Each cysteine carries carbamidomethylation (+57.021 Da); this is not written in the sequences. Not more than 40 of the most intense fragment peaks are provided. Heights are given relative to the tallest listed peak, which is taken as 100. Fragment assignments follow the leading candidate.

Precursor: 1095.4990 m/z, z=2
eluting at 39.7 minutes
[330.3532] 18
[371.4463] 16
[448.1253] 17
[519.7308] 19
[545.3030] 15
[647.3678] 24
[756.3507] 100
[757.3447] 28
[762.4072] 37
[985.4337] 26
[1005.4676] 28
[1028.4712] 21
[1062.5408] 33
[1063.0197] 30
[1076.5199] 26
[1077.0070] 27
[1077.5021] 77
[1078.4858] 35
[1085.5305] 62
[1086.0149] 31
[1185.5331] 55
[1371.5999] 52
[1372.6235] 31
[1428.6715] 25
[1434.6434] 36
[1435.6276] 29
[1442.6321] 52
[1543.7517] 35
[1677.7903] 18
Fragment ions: y5 = 756.3507 | y9 = 1185.5331 | y12 = 1442.6321 | y11 = 1371.5999 | b13 = 1434.6434 | b9 = 1005.4676 | y7 = 985.4337
Sequence: ITQNYQAGESLNDPFCYR(me) (35%)
Precursor neutral mass: 2188.983 Da

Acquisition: The biological source of the sample is Prevotella intermedia ATCC 25611 = DSM 20706. Sample details: strain: ATCC 25611. Enzymatic digestion was performed using trypsin. Which instrument? Orbitrap Fusion Lumos.